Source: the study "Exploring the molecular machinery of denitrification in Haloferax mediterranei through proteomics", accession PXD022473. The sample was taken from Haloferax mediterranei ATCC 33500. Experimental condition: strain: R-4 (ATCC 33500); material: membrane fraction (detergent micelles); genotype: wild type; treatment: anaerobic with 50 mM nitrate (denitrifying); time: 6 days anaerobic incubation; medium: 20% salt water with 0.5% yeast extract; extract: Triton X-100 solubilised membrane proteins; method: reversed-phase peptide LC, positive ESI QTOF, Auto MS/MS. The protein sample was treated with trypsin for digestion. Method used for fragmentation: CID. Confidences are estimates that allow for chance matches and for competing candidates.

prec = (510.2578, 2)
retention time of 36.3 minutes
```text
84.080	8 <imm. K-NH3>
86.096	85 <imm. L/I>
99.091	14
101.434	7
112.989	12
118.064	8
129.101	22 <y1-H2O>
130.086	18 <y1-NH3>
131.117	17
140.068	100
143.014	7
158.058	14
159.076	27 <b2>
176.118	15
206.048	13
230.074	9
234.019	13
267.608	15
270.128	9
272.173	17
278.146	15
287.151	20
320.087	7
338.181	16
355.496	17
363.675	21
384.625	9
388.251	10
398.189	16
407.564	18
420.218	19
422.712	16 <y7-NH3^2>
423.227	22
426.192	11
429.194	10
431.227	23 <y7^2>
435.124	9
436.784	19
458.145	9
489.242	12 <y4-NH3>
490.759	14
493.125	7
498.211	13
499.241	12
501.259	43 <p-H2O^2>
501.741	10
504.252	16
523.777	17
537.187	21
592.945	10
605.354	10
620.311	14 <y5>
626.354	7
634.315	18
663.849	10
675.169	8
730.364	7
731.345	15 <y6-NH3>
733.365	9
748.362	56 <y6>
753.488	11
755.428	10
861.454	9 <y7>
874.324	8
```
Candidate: GTIQNDIMK - more likely than not, 80%
Measured neutral mass: 1018.501 Da